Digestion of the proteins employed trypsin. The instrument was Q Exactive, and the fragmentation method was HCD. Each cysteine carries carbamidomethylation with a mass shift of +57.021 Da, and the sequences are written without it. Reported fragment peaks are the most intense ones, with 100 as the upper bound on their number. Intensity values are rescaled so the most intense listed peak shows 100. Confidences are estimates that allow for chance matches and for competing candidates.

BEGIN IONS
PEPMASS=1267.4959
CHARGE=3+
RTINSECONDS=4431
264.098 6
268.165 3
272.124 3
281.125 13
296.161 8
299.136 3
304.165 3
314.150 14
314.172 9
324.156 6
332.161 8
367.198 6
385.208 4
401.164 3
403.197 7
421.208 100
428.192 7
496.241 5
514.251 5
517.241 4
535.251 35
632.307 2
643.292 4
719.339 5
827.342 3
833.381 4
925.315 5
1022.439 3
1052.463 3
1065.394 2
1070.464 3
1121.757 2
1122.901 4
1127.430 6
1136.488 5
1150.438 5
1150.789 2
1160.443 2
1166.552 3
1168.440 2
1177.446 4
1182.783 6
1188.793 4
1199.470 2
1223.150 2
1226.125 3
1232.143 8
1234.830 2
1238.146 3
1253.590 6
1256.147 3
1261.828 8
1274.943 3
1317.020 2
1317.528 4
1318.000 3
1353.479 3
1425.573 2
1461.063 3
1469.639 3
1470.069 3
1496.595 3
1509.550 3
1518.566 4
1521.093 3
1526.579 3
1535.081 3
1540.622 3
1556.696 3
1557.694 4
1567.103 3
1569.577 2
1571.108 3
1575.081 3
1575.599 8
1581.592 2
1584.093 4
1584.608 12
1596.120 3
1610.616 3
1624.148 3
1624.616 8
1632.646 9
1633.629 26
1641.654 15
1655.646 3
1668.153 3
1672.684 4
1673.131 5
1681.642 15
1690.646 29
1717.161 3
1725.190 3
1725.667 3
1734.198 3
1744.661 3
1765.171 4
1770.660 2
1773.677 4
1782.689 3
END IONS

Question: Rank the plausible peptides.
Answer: ELAAEES[Phospho]DGSVKEDDDDDEDSSESGKSEMVNPSFA
Match confidence: highly likely, 90%
Alternatives: ELAAEESDGS[Phospho]VKEDDDDDEDSSESGKSEMVNPSFA (less likely, 10%)

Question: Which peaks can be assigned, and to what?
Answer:
272.124 → internal AAE
281.125 → internal NPS-H2O
296.161 → b3-H2O
299.136 → internal NPS
314.150 → internal PSF-H2O
314.172 → b3
324.156 → y3
332.161 → internal PSF
367.198 → b4-H2O
385.208 → b4
401.164 → internal AAEE
403.197 → y4-H2O
421.208 → y4
496.241 → b5-H2O
514.251 → b5
517.241 → y5-H2O
535.251 → y5
643.292 → b6
827.342 → b8-H3PO4
925.315 → b8
1065.394 → b19²⁺
1070.464 → b11-H3PO4
1122.901 → b20²⁺
1150.438 → b11-H2O
1166.552 → y11
1168.440 → b11
1234.830 → p-H3PO4³⁺
1253.590 → y12
1261.828 → p-NH3³⁺
1317.020 → y24²⁺
1317.528 → y24²⁺ isotope
1425.573 → b13
1469.639 → y14
1509.550 → b28-H2O²⁺
1518.566 → b28²⁺
1535.081 → b29-H3PO4²⁺
1540.622 → b14
1556.696 → y15
1557.694 → y15 isotope
1571.108 → y29-NH3²⁺
1575.081 → b29-H2O²⁺
1584.093 → b29²⁺
1584.608 → b30-H3PO4²⁺
1624.616 → b30-H2O²⁺
1633.629 → b30²⁺
1641.654 → b31-H3PO4²⁺
1655.646 → b15
1672.684 → b16-H3PO4
1681.642 → b31-H2O²⁺
1690.646 → b31²⁺
1770.660 → b16
1773.677 → b33-H2O²⁺
1782.689 → b33²⁺